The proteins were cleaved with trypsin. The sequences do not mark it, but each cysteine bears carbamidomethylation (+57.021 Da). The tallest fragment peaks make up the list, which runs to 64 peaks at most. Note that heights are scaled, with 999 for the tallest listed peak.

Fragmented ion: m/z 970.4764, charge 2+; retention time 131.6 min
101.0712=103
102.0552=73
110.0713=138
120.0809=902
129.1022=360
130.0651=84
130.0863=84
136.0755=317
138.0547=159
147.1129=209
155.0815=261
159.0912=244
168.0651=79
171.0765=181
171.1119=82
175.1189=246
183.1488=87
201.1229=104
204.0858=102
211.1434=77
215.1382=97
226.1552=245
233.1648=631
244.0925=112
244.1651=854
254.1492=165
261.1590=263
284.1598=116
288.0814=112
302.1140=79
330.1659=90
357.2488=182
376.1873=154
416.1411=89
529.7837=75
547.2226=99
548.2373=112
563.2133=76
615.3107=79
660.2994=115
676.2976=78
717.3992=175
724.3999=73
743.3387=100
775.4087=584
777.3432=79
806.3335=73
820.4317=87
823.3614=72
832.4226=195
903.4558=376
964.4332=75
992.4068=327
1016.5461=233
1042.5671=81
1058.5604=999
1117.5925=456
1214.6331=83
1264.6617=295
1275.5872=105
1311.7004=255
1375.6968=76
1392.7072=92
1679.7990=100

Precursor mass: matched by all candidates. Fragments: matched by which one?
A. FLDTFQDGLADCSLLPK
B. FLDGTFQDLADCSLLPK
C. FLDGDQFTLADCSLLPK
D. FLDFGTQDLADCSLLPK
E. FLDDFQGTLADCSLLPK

Choose C, FLDGDQFTLADCSLLPK. How many b and y ions match? 10 for A, 10 for B, 16 for C, 10 for D and 12 for E.

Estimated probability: 0.99
Marked peaks: 101.07 = immonium Q, 120.08 = immonium F, 129.10 = y1-18, 130.09 = y1-17, 147.11 = y1, 183.15 = internal LP-28, 201.12 = internal SL, 211.14 = internal LP, 215.14 = internal TL, 226.16 = y2-18, 233.16 = a2, 244.09 = internal DQ, 244.17 = y2, 261.16 = b2, 288.08 = internal DGD, 357.25 = y3, 376.19 = b3, 416.14 = internal DGDQ, 548.24 = b5, 676.30 = b6, 717.40 = y6, 806.33 = b7-17, 823.36 = b7, 832.42 = y7, 903.46 = y8, 1016.55 = y9, 1117.59 = y10, 1264.66 = y11, 1375.70 = y12-17, 1392.71 = y12, 1679.80 = y15